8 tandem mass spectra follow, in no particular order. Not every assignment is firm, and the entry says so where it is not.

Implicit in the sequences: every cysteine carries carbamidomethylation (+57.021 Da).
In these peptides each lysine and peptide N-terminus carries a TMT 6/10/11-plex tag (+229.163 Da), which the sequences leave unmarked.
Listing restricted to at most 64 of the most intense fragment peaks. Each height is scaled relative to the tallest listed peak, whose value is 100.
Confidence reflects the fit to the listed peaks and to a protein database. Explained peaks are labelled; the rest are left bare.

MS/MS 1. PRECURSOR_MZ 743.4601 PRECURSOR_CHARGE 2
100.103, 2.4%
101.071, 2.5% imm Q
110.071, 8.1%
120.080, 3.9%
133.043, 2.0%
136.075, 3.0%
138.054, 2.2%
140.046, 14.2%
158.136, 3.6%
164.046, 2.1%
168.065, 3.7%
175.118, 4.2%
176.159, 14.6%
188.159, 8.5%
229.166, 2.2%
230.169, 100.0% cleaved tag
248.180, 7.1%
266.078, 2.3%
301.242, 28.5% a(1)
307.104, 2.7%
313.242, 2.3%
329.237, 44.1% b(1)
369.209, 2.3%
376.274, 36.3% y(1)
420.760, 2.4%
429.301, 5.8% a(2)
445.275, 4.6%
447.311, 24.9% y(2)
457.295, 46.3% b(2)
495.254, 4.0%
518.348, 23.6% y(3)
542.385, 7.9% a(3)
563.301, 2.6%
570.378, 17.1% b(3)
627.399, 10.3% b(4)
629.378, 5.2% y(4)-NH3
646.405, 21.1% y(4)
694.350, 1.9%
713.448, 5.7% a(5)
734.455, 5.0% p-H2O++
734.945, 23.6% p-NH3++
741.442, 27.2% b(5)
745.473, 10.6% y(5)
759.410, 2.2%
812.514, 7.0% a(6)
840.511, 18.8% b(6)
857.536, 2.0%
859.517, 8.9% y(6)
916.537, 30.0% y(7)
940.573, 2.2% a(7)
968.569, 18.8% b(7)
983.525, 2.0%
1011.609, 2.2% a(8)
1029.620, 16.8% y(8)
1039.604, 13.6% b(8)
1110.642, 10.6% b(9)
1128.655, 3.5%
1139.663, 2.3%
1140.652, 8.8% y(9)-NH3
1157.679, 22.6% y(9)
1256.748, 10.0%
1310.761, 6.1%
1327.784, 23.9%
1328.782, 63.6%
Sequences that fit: {"VQLGNVQAAK": 0.99}

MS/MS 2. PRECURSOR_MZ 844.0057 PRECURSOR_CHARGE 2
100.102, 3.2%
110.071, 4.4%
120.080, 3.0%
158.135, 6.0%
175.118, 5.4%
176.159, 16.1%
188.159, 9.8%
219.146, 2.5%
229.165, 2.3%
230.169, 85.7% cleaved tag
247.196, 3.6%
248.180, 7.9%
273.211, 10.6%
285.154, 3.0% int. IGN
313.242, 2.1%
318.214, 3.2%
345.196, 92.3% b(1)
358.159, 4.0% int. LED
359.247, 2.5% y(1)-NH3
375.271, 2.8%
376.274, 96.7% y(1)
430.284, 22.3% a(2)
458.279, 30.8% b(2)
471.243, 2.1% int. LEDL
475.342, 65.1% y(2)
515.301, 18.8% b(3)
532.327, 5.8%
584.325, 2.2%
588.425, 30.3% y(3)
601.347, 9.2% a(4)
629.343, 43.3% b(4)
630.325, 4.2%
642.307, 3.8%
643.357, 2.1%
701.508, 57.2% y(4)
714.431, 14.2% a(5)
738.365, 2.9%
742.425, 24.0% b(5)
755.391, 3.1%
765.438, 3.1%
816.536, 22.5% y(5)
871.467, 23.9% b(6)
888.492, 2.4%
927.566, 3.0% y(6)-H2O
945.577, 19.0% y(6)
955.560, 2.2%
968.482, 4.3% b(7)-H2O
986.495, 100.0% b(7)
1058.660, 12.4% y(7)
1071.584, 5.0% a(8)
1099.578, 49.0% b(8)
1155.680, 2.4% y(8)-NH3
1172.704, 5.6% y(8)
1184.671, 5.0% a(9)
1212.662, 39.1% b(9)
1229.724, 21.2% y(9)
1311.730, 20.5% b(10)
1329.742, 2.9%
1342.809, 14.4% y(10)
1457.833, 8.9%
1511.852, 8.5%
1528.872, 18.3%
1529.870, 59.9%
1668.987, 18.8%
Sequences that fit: {"DIGNLEDLIVK": 0.99}

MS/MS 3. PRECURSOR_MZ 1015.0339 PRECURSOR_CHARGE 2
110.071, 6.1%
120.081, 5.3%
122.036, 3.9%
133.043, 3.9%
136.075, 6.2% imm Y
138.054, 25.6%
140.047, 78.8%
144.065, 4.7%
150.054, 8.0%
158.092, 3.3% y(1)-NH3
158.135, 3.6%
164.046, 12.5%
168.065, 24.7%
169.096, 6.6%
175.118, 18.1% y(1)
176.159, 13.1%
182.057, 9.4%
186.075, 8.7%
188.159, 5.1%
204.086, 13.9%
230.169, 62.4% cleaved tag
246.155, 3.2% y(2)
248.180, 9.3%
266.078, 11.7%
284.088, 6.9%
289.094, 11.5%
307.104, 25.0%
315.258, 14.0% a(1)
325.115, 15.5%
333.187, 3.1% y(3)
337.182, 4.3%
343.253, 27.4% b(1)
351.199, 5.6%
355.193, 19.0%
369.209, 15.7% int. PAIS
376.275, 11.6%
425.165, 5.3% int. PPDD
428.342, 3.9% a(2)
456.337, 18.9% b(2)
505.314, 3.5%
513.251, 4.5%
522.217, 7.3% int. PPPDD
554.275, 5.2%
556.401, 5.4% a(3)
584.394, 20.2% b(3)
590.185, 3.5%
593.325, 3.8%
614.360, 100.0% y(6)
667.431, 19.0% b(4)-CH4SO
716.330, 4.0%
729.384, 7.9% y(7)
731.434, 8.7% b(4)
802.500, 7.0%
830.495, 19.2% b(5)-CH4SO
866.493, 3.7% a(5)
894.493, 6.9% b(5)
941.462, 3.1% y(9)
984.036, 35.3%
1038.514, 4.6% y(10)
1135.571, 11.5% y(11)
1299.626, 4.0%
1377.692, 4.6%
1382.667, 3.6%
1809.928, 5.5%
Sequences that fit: {"LLQM[Oxidation]YPPPDDPAISAR": 0.99}

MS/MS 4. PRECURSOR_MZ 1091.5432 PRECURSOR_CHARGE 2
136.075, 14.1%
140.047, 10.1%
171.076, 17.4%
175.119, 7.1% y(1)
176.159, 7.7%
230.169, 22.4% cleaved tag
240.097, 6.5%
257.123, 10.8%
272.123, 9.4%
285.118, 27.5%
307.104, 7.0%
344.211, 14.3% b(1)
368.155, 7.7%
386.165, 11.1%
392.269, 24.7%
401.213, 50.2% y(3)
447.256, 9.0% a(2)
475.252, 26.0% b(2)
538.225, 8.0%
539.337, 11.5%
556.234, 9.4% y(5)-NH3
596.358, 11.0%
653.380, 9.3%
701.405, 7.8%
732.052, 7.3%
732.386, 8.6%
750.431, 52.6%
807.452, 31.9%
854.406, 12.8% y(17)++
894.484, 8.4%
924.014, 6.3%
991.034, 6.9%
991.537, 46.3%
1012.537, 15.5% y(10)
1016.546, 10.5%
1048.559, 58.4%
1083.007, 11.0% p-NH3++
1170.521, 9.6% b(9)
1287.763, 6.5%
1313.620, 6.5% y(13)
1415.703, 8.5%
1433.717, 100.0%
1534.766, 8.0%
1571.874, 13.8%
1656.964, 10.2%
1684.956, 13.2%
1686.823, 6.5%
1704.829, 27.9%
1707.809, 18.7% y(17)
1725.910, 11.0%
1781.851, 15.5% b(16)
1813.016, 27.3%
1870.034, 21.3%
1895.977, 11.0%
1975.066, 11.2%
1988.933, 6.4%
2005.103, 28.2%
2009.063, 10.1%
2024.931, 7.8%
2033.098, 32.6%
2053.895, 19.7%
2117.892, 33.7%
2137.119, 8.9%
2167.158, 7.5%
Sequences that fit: {"NMPPAEGEDGVLVAGDPER": 0.90}

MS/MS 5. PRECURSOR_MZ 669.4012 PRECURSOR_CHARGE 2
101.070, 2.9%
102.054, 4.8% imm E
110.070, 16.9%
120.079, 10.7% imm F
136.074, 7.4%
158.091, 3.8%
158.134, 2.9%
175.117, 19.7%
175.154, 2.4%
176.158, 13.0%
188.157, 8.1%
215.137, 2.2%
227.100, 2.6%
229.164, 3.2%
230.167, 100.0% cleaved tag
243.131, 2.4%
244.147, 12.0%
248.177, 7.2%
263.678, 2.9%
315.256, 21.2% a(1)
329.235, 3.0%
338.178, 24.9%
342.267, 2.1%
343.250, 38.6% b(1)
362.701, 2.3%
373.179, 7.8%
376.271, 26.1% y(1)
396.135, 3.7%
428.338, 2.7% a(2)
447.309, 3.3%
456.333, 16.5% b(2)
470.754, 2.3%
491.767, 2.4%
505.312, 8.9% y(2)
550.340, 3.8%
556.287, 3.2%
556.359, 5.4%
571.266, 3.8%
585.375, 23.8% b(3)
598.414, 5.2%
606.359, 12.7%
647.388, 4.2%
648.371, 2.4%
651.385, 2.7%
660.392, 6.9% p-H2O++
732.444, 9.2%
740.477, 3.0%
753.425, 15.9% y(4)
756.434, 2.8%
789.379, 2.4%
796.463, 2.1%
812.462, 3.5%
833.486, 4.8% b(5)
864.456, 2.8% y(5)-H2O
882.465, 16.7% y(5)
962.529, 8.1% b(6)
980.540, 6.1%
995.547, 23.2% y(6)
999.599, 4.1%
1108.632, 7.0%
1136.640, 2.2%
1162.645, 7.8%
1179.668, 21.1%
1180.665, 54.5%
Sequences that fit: {"ILETFEK": 0.75, "ILEFTEK": 0.15}

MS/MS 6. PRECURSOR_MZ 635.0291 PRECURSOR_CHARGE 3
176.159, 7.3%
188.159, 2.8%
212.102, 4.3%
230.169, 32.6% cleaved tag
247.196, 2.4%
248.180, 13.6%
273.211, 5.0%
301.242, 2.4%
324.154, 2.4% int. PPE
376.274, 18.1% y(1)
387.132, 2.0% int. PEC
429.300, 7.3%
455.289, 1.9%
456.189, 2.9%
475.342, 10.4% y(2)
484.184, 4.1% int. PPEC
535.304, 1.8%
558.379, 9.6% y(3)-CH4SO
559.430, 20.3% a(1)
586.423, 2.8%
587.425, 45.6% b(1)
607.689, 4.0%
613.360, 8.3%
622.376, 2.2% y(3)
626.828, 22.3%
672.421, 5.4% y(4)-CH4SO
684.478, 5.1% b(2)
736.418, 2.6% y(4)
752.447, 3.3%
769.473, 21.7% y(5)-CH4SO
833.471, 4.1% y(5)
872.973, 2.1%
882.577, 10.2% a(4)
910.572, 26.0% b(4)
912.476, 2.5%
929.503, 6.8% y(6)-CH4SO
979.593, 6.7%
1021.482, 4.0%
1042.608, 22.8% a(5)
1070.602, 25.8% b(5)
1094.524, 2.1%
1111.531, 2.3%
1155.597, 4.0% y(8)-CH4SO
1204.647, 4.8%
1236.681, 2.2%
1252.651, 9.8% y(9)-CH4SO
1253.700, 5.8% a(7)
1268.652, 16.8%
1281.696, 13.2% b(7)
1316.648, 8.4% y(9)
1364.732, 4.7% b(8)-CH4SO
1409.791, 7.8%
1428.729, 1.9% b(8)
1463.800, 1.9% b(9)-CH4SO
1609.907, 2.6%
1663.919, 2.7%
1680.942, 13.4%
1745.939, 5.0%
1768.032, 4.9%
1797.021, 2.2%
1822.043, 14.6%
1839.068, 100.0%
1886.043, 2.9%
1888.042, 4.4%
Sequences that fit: {"KPPECPNM[Oxidation]VK": 0.99}

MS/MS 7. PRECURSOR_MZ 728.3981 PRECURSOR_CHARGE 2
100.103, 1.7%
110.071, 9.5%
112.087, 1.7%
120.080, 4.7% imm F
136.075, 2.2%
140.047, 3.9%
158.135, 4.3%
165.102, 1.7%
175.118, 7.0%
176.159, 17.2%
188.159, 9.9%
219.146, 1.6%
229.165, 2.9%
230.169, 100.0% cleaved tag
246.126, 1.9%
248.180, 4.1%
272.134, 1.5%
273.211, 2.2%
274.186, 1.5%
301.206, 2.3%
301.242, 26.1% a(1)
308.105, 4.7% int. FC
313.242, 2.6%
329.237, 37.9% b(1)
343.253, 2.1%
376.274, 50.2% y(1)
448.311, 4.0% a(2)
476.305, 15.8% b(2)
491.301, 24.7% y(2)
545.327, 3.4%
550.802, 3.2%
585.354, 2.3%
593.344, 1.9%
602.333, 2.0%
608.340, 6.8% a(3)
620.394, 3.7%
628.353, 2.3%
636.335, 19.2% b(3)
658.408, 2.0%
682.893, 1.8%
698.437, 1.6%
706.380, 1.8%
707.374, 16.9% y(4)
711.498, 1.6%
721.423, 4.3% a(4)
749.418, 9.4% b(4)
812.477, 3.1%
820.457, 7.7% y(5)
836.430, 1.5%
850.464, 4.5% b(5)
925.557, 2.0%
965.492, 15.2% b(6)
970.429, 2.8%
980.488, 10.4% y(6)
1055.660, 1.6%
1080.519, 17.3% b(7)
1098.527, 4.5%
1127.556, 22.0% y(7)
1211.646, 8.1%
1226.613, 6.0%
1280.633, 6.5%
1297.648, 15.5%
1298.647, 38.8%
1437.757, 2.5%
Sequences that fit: {"VFCITDDK": 0.99}

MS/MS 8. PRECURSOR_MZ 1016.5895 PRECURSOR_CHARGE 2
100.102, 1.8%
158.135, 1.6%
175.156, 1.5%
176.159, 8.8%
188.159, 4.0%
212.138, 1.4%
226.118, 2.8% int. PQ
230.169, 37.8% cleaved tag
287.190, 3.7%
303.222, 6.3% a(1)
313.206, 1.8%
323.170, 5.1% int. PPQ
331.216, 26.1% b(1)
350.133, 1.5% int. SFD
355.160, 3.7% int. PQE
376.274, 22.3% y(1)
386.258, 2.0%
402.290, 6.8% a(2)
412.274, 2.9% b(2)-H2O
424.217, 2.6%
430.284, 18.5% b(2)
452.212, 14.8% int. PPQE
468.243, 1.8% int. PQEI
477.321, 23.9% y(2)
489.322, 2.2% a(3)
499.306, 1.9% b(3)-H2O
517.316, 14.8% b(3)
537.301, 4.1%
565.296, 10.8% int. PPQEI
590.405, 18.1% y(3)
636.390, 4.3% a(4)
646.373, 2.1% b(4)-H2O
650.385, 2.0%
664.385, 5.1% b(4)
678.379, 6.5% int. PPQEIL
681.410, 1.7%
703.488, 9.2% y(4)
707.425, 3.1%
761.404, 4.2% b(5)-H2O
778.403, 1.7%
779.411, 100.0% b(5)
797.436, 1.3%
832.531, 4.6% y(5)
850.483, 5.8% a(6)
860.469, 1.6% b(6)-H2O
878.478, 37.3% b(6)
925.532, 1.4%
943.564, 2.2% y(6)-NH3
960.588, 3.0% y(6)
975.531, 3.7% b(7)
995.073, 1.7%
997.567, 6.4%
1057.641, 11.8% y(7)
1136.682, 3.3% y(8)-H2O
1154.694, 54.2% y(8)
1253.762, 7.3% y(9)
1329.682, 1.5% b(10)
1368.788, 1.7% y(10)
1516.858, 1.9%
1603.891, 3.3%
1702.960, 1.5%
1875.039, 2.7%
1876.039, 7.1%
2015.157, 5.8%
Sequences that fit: {"TVSFDVPPQEILTK": 0.99}

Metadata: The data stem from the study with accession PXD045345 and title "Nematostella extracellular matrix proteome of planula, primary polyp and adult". Sample: Nematostella vectensis. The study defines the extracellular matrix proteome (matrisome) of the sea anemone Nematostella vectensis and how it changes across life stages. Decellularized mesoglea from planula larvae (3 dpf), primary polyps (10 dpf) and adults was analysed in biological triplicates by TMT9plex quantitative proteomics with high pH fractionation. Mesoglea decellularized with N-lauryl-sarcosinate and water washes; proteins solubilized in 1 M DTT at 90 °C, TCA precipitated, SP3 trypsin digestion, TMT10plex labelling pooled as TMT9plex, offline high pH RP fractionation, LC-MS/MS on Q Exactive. The peptides result from digestion with trypsin. Note that the instrument was Q Exactive.